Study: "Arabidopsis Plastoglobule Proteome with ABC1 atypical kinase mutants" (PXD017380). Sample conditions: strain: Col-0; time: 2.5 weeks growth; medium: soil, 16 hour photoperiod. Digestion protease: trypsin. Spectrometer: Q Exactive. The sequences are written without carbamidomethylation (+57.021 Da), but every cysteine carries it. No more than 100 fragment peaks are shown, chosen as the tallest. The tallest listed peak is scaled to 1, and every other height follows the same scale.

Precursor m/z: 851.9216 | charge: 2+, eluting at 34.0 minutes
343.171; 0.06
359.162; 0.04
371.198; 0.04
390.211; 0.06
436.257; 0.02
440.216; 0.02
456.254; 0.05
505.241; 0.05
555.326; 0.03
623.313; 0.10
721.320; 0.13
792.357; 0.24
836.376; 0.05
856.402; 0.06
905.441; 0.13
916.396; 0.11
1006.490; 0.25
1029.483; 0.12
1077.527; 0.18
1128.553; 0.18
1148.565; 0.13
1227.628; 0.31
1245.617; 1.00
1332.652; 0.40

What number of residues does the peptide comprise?
Its length is 17 residues.

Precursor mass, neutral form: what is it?
In daltons, 1701.829, from (m/z − 1.00728) × 2.

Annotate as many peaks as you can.
y3 390.211
y4 505.241
y6 721.320
y7 792.357
y8 905.441
y9 1006.490
y10 1077.527
y11 1148.565
y12 1245.617
y12^2 623.313
y13 1332.652
b4 371.198
b5-18 440.216

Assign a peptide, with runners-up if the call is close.
VAAESPAATIATDDWGK
Confidence: very high, 99%

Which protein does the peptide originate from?
Protein SUPPRESSOR OF QUENCHING 1, chloroplastic (SOQ1, Q8VZ10), residues 57 to 73 (shared; other genes: 3).

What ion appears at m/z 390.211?
Peak m/z 390.211 -> y3: the last 3 residues (WGK), charge 1+.